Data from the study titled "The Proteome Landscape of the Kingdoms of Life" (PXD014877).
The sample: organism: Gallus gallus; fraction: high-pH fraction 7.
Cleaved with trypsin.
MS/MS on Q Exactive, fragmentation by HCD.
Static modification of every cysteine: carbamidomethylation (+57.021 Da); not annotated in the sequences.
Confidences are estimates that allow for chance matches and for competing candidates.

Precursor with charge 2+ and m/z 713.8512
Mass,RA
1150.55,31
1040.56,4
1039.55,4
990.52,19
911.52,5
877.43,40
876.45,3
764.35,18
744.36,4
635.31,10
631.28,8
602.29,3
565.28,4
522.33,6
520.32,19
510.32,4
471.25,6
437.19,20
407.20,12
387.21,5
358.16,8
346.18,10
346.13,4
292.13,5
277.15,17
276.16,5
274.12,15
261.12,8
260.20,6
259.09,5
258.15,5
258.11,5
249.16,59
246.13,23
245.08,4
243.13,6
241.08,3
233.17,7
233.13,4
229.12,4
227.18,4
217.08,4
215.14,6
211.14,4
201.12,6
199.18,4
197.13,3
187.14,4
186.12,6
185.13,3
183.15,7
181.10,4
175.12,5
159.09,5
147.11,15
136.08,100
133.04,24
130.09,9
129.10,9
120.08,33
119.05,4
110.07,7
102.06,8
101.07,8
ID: YLCILEDIMEK
P(correct): 99%
Other contenders: none
Modifications: only the fixed ones
Molecular formula: C63H103N13O20S2
Intensity explained: 69%
Cleavages seen: 8 of 10
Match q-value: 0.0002
Stretches of unproven order: Y1-L2, D7-I8
Labelled peaks:
- 136.08: Y immonium
- 249.16: a2+
- 877.43: y7+
- 1150.55: y9+
- 133.04: C(cam) immonium
- 246.13: internal LC-CO
- 437.19: b3+
- 990.52: y8+
- 764.35: y6+
- 277.15: b2+
- 274.12: internal LC
- 147.11: y1+
- 407.20: y3+
- 635.31: y5+
- 129.10: y1-H2O+
- 130.09: y1-NH3+
- 358.16: internal LED
- 102.06: E immonium
- 201.12: internal DI-CO
- 243.13: internal LE
- 215.14: internal LE-CO
- 276.16: y2+
- 387.21: internal LCI
- 258.15: y2-H2O+
- 229.12: internal DI
- 217.08: internal ED-CO
- 245.08: internal ED
- 199.18: internal IL-CO
- 227.18: internal IL